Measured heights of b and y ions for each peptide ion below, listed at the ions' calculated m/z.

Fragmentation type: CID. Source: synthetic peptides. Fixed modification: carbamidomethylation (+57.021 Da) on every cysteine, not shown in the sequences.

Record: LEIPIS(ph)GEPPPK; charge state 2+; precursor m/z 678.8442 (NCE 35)
m/z: 243.1339 | h: 35 | ann: b2
m/z: 244.1656 | h: 7 | ann: y2
m/z: 312.6712 | h: 2 | ann: y6++
m/z: 341.2183 | h: 7 | ann: y3
m/z: 356.2180 | h: 27 | ann: b3
m/z: 396.1704 | h: 1 | ann: y7++
m/z: 438.2711 | h: 44 | ann: y4
m/z: 452.7124 | h: 14 | ann: y8++
m/z: 453.2708 | h: 10 | ann: b4
m/z: 501.2388 | h: 43 | ann: y9++
m/z: 557.7808 | h: 64 | ann: y10++
m/z: 566.3548 | h: 8 | ann: b5
m/z: 567.3137 | h: 8 | ann: y5
m/z: 622.3021 | h: 13 | ann: y11++
m/z: 624.3351 | h: 12 | ann: y6
m/z: 790.3746 | h: 3 | ann: b7
m/z: 791.3335 | h: 7 | ann: y7
m/z: 904.4176 | h: 15 | ann: y8
m/z: 919.4172 | h: 22 | ann: b8
m/z: 1001.4703 | h: 100 | ann: y9
m/z: 1016.4700 | h: 7 | ann: b9
m/z: 1113.5228 | h: 4 | ann: b10
m/z: 1114.5544 | h: 7 | ann: y10
m/z: 1210.5756 | h: 4 | ann: b11

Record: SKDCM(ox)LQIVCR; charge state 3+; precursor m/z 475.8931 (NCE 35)
m/z: 166.0842 | h: 1 | ann: b3++
m/z: 175.1190 | h: 8 | ann: y1
m/z: 216.1343 | h: 18 | ann: b2
m/z: 217.6126 | h: 8 | ann: y3++
m/z: 274.1547 | h: 12 | ann: y4++
m/z: 319.6173 | h: 4 | ann: b5++
m/z: 331.1612 | h: 4 | ann: b3
m/z: 335.1496 | h: 19 | ann: y2
m/z: 338.1840 | h: 12 | ann: y5++
m/z: 376.1593 | h: 34 | ann: b6++
m/z: 394.7260 | h: 16 | ann: y6++
m/z: 434.2180 | h: 90 | ann: y3
m/z: 440.1886 | h: 92 | ann: b7++
m/z: 468.2437 | h: 61 | ann: y7++
m/z: 491.1919 | h: 6 | ann: b4
m/z: 496.7306 | h: 42 | ann: b8++
m/z: 546.2648 | h: 8 | ann: b9++
m/z: 547.3021 | h: 100 | ann: y4
m/z: 548.2590 | h: 31 | ann: y8++
m/z: 605.7725 | h: 21 | ann: y9++
m/z: 626.2802 | h: 4 | ann: b10++
m/z: 638.2272 | h: 13 | ann: b5
m/z: 669.8199 | h: 3 | ann: y10++
m/z: 675.3607 | h: 32 | ann: y5
m/z: 751.3113 | h: 19 | ann: b6
m/z: 788.4447 | h: 4 | ann: y6
m/z: 879.3699 | h: 13 | ann: b7
m/z: 992.4540 | h: 4 | ann: b8

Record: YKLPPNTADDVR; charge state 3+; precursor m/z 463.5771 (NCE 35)
m/z: 175.1190 | h: 5 | ann: y1
m/z: 274.1874 | h: 55 | ann: y2
m/z: 288.1428 | h: 3 | ann: y5++
m/z: 292.1656 | h: 34 | ann: b2
m/z: 300.1812 | h: 2 | ann: b5++
m/z: 338.6667 | h: 10 | ann: y6++
m/z: 357.2027 | h: 5 | ann: b6++
m/z: 389.2143 | h: 11 | ann: y3
m/z: 405.2496 | h: 13 | ann: b3
m/z: 407.7265 | h: 19 | ann: b7++
m/z: 443.2451 | h: 37 | ann: b8++
m/z: 444.2145 | h: 19 | ann: y8++
m/z: 492.7409 | h: 13 | ann: y9++
m/z: 500.7585 | h: 5 | ann: b9++
m/z: 502.3024 | h: 6 | ann: b4
m/z: 504.2412 | h: 45 | ann: y4
m/z: 549.2829 | h: 100 | ann: y10++
m/z: 558.2720 | h: 26 | ann: b10++
m/z: 575.2784 | h: 19 | ann: y5
m/z: 599.3552 | h: 2 | ann: b5
m/z: 613.3304 | h: 6 | ann: y11++
m/z: 676.3260 | h: 10 | ann: y6
m/z: 713.3981 | h: 6 | ann: b6
m/z: 814.4457 | h: 3 | ann: b7